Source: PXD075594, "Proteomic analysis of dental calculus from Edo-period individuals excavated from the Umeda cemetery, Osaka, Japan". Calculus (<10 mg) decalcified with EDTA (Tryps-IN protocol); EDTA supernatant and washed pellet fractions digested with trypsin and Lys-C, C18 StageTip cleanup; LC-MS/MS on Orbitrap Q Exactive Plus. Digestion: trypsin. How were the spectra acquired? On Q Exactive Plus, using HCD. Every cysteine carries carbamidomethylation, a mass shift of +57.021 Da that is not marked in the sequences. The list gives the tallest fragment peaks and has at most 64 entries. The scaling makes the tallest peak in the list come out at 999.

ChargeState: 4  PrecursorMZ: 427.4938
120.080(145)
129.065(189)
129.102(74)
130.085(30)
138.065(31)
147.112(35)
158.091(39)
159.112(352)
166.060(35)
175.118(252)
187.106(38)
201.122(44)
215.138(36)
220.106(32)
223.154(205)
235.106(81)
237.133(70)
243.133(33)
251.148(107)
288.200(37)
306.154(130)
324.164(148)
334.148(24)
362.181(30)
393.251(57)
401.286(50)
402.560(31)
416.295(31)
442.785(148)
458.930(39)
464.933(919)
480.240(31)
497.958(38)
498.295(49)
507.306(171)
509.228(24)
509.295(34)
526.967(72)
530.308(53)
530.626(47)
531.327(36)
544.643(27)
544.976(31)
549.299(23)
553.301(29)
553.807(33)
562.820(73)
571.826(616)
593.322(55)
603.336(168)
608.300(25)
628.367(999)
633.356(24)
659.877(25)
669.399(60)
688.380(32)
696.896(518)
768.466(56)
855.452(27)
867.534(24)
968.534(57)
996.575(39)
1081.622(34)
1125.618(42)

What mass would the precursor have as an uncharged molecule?
It comes to 1705.946 Da, via (m/z − 1.00728) × 4.

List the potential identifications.
GASVHIQ[+0.9840]EVVRELIR - 0.99

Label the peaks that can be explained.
[(129.065, "b(2)"), (158.091, "y(1)-NH3"), (159.112, "int(SV-CO)"), (175.118, "y(1)"), (187.106, "int(SV)"), (215.138, "int(IQ[+0.9840]-CO)"), (223.154, "int(HI-CO)"), (237.133, "int(VH)"), (243.133, "int(IQ[+0.9840])"), (251.148, "int(HI)"), (288.200, "y(2)"), (306.154, "int(SVH-H2O)"), (324.164, "int(SVH)"), (393.251, "y(6)++"), (401.286, "y(3)"), (442.785, "y(7)++"), (464.933, "y(11)+++"), (497.958, "y(12)+++"), (498.295, "y(12)+++ 13C"), (507.306, "y(8)++"), (526.967, "y(13)+++"), (562.820, "y(9)-H2O++"), (571.826, "y(9)++"), (628.367, "y(10)++"), (669.399, "y(5)-NH3"), (688.380, "y(11)-NH3++"), (696.896, "y(11)++"), (768.466, "y(6)-NH3"), (867.534, "y(7)-NH3"), (996.575, "y(8)-NH3"), (1125.618, "y(9)-NH3")]

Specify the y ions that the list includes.
y1, y2, y3, y6, y7, y8, y9, y10, y11, y12 and y13.

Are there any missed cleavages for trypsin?
The number of missed sites is 1: after R11.

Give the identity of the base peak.
m/z 628.367 represents y(10)++, namely the last 10 residues (IQEVVRELIR), charge 2+.